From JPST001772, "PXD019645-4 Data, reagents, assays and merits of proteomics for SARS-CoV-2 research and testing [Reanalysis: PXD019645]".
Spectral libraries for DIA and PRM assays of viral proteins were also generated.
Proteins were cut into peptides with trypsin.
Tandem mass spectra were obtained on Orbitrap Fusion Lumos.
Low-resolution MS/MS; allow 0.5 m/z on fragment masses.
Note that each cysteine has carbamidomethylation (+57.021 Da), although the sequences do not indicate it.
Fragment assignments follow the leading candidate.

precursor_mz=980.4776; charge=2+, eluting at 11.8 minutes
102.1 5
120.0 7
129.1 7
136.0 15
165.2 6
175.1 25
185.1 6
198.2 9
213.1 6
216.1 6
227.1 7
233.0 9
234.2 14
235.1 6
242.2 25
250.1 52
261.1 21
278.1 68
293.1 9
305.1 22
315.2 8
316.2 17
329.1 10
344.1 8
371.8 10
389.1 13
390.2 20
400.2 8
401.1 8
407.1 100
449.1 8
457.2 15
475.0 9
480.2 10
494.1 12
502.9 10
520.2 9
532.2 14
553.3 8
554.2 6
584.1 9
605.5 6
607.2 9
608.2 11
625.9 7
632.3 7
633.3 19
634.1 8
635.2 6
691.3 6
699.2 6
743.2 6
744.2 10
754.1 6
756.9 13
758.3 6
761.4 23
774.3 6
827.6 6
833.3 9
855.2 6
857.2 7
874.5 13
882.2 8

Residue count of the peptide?
The peptide is 17 residues long.

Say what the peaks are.
234.2 is y2+ | 305.1 is y3+ | 532.2 is y5+ | 633.3 is y6+ | 761.4 is y7+ | 874.5 is y8+ | 278.1 is b2+ | 407.1 is b3+ | 520.2 is b4+ | 607.2 is b5+ | 754.1 is b6+ | 882.2 is b7+ | 129.1 is y1-H2O+ | 216.1 is y2-H2O+ | 400.2 is y4-H2O+ | 261.1 is b2-NH3+ | 389.1 is b3-H2O+ | 390.2 is b3-NH3+ | 250.1 is a2+ | 120.0 is F immonium | 136.0 is Y immonium | 634.1 is y6+ M+1

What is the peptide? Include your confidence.
NYELSFQGM[Oxidation]IQTNIASK
Reliability: 0.99
Runners-up: none found